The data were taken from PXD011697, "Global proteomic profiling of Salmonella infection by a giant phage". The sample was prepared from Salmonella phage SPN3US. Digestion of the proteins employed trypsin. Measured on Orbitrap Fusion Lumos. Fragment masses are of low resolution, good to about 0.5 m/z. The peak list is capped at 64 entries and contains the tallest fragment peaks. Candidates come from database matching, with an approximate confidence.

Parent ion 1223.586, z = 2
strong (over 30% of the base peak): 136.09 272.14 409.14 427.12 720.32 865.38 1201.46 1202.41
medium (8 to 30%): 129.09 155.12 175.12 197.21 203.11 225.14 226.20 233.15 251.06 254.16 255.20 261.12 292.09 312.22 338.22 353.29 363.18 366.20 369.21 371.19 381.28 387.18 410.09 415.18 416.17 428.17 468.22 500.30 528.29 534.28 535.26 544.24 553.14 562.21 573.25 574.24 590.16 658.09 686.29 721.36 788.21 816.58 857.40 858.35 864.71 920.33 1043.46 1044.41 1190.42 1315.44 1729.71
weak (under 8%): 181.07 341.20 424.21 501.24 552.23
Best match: (-17.03)-QLSDYQPGPYIGTWHWYVPR - confident
Mods: cyclisation to pyroglutamate on the N-terminus
Formula: C118H156N28O30
Monoisotopic mass: 2445.1542 Da
Intensity explained: 58%
Backbone bonds with an ion: 15 of 19
Residues whose order the peaks leave open: Q1-L2, G8-Y10, G12-T13
Peaks accounted for: 427.12 = b4 | 272.14 = y2 | 136.09 = imm(Y) | 865.38 = y14++ | 1201.46 = y9 | 409.14 = b4-H2O | 720.32 = y5 | 573.25 = b5-NH3 | 534.28 = y4 | 371.19 = y3 | 562.21 = a5 | 428.17 = b4 M+1 | 225.14 = b2 | 857.40 = y6 | 816.58 = y13++ | 175.12 = y1 | 721.36 = y5 M+1 | 590.16 = b5 | 254.16 = y2-H2O | 312.22 = b3 | 353.29 = y3-H2O | 858.35 = y6 M+1 | 197.21 = a2 | 1043.46 = y7 | 535.26 = y4 M+1 | 658.09 = y10++